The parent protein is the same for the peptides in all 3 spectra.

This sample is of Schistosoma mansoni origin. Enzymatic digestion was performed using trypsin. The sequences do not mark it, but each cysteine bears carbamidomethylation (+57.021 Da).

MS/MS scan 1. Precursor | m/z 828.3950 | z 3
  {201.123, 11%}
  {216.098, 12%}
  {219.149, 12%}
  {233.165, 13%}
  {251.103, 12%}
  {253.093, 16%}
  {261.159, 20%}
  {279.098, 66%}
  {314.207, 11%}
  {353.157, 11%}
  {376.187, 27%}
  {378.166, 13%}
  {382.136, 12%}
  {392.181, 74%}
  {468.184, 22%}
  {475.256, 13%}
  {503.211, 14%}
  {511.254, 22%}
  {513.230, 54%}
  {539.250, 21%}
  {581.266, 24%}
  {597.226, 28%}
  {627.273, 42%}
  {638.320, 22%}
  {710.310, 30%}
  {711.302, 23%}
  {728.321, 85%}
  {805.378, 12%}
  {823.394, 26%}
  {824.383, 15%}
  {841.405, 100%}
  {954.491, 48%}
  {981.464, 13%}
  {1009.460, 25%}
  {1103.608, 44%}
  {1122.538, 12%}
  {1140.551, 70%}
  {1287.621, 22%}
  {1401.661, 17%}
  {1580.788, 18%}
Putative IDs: {"YDLFVGSQATNFGEILTNHDEL": "99%"}
What each peak is: 216.098 is internal-SQ, 233.165 is internal-LF-CO, 251.103 is a2, 253.093 is internal-HD, 261.159 is internal-LF, 279.098 is b2, 353.157 is internal-TNH, 376.187 is internal-DLF, 382.136 is internal-HDE, 392.181 is b3, 468.184 is internal-TNHD, 475.256 is internal-DLFV, 511.254 is a4, 513.230 is y4, 539.250 is b4, 627.273 is y5, 638.320 is b5, 710.310 is y6-H2O, 728.321 is y6, 823.394 is y7-H2O, 824.383 is y7-NH3, 841.405 is y7, 954.491 is y8, 981.464 is b9, 1122.538 is y10-H2O, 1140.551 is y10, 1287.621 is y11, 1401.661 is y12

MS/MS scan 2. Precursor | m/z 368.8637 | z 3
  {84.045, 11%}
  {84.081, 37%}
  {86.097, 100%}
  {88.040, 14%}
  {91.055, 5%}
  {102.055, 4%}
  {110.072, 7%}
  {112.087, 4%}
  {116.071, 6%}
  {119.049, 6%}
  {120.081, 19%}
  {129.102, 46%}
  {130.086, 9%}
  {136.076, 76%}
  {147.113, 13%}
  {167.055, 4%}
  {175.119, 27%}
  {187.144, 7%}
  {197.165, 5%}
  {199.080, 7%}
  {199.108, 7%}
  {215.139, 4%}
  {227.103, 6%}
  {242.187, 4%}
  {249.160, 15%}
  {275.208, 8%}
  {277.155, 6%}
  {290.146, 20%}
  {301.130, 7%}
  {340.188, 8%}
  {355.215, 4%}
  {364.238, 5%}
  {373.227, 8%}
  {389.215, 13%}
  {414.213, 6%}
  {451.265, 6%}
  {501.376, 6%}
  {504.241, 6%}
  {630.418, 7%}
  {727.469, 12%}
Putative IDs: {"KMLLDDVDR": "99%"}
What each peak is: 84.081 is Imm-K-NH3, 86.097 is Imm-L/I, 88.040 is Imm-D, 112.087 is Imm-R-NH3, 175.119 is y1, 290.146 is y2, 301.130 is y5-H2O(2+), 355.215 is b3-H2O, 373.227 is b3, 389.215 is y3, 414.213 is y7-H2O(2+), 504.241 is y4

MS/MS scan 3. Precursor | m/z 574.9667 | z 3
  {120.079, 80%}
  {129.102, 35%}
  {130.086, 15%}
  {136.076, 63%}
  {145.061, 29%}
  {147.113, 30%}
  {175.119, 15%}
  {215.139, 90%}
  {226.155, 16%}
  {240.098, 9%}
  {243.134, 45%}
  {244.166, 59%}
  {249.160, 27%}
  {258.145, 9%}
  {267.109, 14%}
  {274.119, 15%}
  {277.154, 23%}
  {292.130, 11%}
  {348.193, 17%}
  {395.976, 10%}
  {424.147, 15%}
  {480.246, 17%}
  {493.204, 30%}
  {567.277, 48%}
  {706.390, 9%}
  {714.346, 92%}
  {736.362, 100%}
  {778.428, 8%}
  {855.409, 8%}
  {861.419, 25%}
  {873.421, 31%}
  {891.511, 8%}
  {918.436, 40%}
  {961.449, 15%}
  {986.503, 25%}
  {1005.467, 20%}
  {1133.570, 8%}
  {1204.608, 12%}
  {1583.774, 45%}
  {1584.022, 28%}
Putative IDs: {"LEYLAFLHPEHEPK": "99%"}
What each peak is: 120.079 is Imm-F, 129.102 is y1-H2O, 130.086 is y1-NH3, 136.076 is Imm-Y, 147.113 is y1, 215.139 is a2, 226.155 is y2-H2O, 243.134 is b2, 244.166 is y2, 249.160 is internal-YL-CO, 267.109 is internal-EH, 277.154 is internal-YL, 348.193 is internal-YLA, 493.204 is internal-PEHE, 736.362 is y6, 855.409 is y7-H2O, 873.421 is y7, 986.503 is y8, 1133.570 is y9, 1204.608 is y10

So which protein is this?
Reticulocalbin-3 (G4V611).

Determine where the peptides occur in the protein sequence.
KMLLDDVDR (105-113), LEYLAFLHPEHEPK (175-188), YDLFVGSQATNFGEILTNHDEL (296-317).

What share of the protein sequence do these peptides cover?
Coverage by residue: 45 of 317 (14%).